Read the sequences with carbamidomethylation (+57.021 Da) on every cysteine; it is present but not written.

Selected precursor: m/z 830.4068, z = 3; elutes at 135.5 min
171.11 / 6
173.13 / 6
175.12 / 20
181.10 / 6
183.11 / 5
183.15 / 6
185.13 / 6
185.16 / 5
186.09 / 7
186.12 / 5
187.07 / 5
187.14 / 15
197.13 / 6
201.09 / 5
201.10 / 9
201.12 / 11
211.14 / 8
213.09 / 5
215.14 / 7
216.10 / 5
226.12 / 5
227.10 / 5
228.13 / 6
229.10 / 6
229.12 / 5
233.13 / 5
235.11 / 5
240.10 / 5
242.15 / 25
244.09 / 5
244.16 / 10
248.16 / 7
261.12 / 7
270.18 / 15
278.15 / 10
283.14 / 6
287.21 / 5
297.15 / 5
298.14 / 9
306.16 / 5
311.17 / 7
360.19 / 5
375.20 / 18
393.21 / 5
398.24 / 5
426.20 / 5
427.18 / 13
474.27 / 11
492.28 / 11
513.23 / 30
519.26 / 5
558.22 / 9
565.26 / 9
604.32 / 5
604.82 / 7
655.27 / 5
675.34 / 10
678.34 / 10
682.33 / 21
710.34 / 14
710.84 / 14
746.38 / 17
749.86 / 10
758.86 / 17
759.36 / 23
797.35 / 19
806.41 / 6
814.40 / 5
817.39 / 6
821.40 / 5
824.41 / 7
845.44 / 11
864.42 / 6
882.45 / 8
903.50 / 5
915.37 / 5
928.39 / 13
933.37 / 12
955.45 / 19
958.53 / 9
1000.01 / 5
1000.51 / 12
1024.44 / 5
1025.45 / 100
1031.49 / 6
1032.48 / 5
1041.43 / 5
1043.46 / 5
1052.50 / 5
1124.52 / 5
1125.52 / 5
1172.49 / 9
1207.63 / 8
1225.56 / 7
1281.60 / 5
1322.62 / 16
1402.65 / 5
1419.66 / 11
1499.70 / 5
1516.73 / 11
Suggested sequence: PLSTQSQADDEPYVLVASLDNAR
Estimated probability: 90%
Mods: none
Chemical formula: C106H169N29O40
Theoretical neutral mass: 2488.2082 Da
Mass error: -3.8 ppm
Matched intensity: 22%
Backbone bonds with an ion: 9 of 22
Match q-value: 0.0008
Protein match: Cell cycle checkpoint protein RAD1 (RAD1, A0A671X8Q2)
Taxon: Sparus aurata
Neutral mass: 2488.199 Da
Residues whose order the peaks leave open: P1-L2, S3-D10, P12-V14, S18-D20, N21-A22
Ions assigned: 175.12 y1 | 183.15 a2 | 211.14 b2 | 270.18 a3 | 360.19 y3 | 675.34 y6 | 746.38 y7 | 845.44 y8 | 958.53 y9 | 1025.45 b10-18 | 1043.46 b10 | 1172.49 b11

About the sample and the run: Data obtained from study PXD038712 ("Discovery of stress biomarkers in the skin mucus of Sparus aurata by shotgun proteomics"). Taxonomy: Sparus aurata. Recorded for this sample: material: skin mucus; treatment: hypoxia. The protein sample was treated with trypsin for digestion. Mass spectrometer used: Q Exactive.